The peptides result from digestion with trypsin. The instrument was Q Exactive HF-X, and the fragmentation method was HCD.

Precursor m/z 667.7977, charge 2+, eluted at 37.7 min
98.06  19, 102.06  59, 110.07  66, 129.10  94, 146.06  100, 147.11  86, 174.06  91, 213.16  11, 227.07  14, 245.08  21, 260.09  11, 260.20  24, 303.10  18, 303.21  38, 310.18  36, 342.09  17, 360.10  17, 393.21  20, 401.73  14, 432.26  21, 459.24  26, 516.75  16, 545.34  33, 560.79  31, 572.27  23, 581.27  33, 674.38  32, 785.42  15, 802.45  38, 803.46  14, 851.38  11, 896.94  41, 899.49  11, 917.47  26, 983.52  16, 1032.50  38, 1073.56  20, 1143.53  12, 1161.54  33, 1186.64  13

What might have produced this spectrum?
[+42.0106]-MEDDQELERK
Estimated confidence: confident, 99%

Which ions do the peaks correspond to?
mz,ion
102.06,imm(E)
129.10,y1-H2O
146.06,a1
147.11,y1
174.06,b1
227.07,int. ED-H2O
245.08,int. ED
303.10,b2
303.21,y2
342.09,int. EDD-H2O
360.10,int. EDD
393.21,y6-NH3²⁺
401.73,y6²⁺
432.26,y3
459.24,y7²⁺
516.75,y8²⁺
545.34,y4
572.27,y9-H2O²⁺
581.27,y9²⁺
674.38,y5
785.42,y6-NH3
802.45,y6
917.47,y7
1032.50,y8
1143.53,y9-H2O
1161.54,y9

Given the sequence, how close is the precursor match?
Referenced to the computed m/z of 667.7983, the error is -0.9 ppm.

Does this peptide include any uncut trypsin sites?
1, located after R9.

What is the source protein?
DNA-directed RNA polymerases I and III subunit RPAC2 (Polr1d, P97304), residues 1 to 10.